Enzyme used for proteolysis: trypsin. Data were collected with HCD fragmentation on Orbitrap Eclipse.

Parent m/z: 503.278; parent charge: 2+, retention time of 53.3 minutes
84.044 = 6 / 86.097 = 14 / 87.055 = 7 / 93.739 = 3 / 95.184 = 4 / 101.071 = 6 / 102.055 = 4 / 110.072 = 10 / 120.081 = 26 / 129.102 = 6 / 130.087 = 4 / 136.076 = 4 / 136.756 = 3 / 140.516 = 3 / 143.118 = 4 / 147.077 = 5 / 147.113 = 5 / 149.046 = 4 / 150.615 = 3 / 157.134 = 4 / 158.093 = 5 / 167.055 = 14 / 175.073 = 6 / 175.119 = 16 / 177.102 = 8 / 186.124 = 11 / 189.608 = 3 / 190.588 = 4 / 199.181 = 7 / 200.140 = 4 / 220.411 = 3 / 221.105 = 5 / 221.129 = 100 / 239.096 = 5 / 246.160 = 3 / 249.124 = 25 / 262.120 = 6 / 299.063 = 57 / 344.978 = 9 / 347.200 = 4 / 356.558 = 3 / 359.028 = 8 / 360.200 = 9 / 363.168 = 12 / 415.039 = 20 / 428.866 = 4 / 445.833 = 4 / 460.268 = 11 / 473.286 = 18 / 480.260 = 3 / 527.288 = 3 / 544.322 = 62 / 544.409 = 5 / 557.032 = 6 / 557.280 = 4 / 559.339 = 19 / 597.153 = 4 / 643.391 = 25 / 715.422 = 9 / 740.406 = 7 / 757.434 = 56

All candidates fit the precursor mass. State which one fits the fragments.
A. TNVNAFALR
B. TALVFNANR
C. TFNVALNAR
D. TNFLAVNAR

Pick C, TFNVALNAR. b and y ions matched to peaks: 1 for A, 2 for B, 9 for C and 5 for D.

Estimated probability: 0.99
Assigned peaks:
221.13	a2
544.32	y5
757.43	y7
120.08	Imm-F
643.39	y6
249.12	b2
473.29	y4
175.12	y1
86.10	Imm-L/I
363.17	b3
360.20	y3
87.06	Imm-N
740.41	y7-17
262.12	int(FN)
158.09	y1-17
246.16	y2